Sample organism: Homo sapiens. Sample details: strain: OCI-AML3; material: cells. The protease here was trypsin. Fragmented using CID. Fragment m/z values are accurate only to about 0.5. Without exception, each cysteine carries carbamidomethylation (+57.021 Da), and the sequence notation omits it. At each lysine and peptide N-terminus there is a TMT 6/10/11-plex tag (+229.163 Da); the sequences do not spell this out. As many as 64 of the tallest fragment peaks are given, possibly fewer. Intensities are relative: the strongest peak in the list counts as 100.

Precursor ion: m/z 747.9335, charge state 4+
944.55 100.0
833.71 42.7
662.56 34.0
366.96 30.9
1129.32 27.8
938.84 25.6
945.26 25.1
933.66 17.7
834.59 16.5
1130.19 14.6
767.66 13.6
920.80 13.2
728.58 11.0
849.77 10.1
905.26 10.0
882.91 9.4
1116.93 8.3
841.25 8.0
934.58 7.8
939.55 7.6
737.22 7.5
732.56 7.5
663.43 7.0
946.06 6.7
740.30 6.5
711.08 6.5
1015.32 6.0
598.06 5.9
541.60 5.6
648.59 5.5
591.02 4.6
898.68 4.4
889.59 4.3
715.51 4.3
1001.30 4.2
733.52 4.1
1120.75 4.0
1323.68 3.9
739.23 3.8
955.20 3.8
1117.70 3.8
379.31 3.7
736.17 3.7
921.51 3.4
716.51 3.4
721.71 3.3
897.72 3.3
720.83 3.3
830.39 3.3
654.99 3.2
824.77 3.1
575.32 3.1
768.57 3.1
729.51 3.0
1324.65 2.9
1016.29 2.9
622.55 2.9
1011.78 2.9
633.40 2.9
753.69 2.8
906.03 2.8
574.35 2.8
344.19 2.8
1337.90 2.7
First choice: NVGTRPINLEPIFQGYIDSLKR (0.99)
PTMs: only the fixed ones
Theoretical neutral mass: 2987.6962 Da
Matched intensity: 45%
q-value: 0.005
Protein match: Keratin, type II cytoskeletal 2 epidermal (KRT2, P35908)
Taxon: Homo sapiens
Precursor neutral mass: 2987.705 Da
Residues whose order the peaks leave open: G3-R5, P6-I7, N8-E10, F13-Q14, Y16-D18, S19-K21
Matched peaks:
944.55 100.0 <none>
833.71 42.7 <y12++>
662.56 34.0 <b10++>
366.96 30.9 <y4++>
1129.32 27.8 <b18++>
938.84 25.6 <b21+++>
945.26 25.1 <none>
933.66 17.7 <b15++>
834.59 16.5 <none>
1130.19 14.6 <none>
767.66 13.6 <b12++>
920.80 13.2 <none>
728.58 11.0 <y10++>
849.77 10.1 <y20+++>
905.26 10.0 <b14++>
882.91 9.4 <y21+++>
1116.93 8.3 <y17++>
841.25 8.0 <none>
934.58 7.8 <none>
939.55 7.6 <none>
737.22 7.5 <none>
732.56 7.5 <y4+>
663.43 7.0 <none>
946.06 6.7 <none>
740.30 6.5 <none>
711.08 6.5 <b11++>
1015.32 6.0 <none>
598.06 5.9 <none>
541.60 5.6 <none>
648.59 5.5 <none>
591.02 4.6 <none>
898.68 4.4 <none>
889.59 4.3 <none>
715.51 4.3 <y4-NH3+>
1001.30 4.2 <none>
733.52 4.1 <y4+ M+1>
1120.75 4.0 <none>
1323.68 3.9 <b10+>
739.23 3.8 <none>
955.20 3.8 <none>
1117.70 3.8 <none>
379.31 3.7 <none>
736.17 3.7 <none>
921.51 3.4 <none>
716.51 3.4 <none>
721.71 3.3 <none>
897.72 3.3 <none>
720.83 3.3 <none>
830.39 3.3 <none>
654.99 3.2 <none>
824.77 3.1 <none>
575.32 3.1 <none>
768.57 3.1 <none>
729.51 3.0 <none>
1324.65 2.9 <b10+ M+1>
1016.29 2.9 <none>
622.55 2.9 <none>
1011.78 2.9 <y15++>
633.40 2.9 <none>
753.69 2.8 <none>
906.03 2.8 <none>
574.35 2.8 <none>
344.19 2.8 <b1+>
1337.90 2.7 <none>